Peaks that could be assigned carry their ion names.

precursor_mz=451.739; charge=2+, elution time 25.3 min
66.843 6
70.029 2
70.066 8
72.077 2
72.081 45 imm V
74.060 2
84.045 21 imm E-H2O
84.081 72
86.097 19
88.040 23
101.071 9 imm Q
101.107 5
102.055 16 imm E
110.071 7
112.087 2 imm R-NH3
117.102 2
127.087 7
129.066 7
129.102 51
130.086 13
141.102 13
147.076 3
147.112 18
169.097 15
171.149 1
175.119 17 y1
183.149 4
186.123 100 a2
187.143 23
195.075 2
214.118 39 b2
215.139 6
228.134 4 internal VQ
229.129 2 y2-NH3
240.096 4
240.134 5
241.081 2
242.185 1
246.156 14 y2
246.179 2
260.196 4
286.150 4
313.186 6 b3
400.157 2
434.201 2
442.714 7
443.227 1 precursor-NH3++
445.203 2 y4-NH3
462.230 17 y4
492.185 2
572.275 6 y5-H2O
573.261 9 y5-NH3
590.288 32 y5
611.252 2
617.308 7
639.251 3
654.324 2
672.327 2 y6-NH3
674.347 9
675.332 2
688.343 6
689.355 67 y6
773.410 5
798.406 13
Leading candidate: NVVQSEAR, 99%
PTMs: none; Elemental formula: C36H63N13O14; Theoretical neutral mass: 901.4617 Da; Share of listed intensity explained: 51%; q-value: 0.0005; Protein match: eEF1A lysine and N-terminal methyltransferase (Mettl13, Q91YR5); Measured neutral mass: 901.463 Da; Order not shown by the fragments: N1-V2, S5-E6

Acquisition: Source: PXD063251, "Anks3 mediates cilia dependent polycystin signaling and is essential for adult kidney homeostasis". The sample was obtained from Mus musculus. Anti-Anks3 immunoprecipitation with Protein G magnetic beads; SDS-PAGE, 75 kDa band excised, in-gel reduction, alkylation and trypsin digestion; nanoACQUITY C18 nanoLC, Orbitrap HCD MS/MS, label-free quantitation, triplicate injections. Peptides were generated by digestion with trypsin. Spectra from Q Exactive Plus.